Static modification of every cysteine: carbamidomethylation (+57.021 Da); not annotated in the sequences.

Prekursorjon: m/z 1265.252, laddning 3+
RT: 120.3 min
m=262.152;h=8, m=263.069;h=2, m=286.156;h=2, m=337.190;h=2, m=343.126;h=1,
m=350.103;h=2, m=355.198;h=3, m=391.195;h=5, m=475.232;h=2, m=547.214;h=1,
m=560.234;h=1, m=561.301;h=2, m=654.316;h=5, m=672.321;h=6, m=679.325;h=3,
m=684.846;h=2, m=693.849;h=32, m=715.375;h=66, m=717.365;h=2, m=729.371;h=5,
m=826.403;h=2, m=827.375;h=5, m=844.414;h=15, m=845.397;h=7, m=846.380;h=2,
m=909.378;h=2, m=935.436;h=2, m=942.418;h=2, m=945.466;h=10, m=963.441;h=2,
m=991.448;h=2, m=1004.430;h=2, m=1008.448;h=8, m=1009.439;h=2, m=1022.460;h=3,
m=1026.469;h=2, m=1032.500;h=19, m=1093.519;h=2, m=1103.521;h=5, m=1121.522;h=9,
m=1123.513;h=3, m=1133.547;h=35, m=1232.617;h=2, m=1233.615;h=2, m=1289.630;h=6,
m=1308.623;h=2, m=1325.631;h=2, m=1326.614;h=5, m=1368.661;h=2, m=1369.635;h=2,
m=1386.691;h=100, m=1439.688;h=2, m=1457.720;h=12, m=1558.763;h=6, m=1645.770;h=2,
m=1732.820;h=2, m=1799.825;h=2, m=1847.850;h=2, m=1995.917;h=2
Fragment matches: y2 +SR 262.152, y3 +E 391.195, y5 +GL 561.301, y7 +PG 715.375, y8 +E 844.414, y9 +T 945.466, y10 +S 1032.500, y11 +T 1133.547, y12 +V 1232.617, y13 +G 1289.630, y14 +P 1386.691, y14++ 693.849, y15 +A 1457.720, y15++ 729.371, y16 +T 1558.763, y17 +S 1645.770, y18 +S 1732.820, y19 +D 1847.850, y25++ 1308.623, b2 +VW 286.156, b9 1008.448, b10 +L 1121.522, b12 +GF 1325.631, b16 1799.825, y8-H2O 826.403, y14-H2O 1368.661, y14-NH3 1369.635, y14-H2O++ 684.846, y15-H2O 1439.688, b8-H2O 827.375, b10-H2O 1103.521, internal M(ox)D 263.069, internal M(ox)DS 350.103, internal PGVT 355.198, internal NFNV 475.232, y12 M+1 1233.615
Sequence: VWSGTDAQYLGFNFNVM(ox)DSSTAPGVTSTEPGGLESR, very high
Calculated monoisotopic mass: 3792.7213 Da; Neutral mass: 3792.734 Da; Residues the ladder does not order: V1-W2, S3-Y9, N13-V16, P30-G31, G32-L33, S35-R36

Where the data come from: enzyme=trypsin. Which instrument? Q Exactive.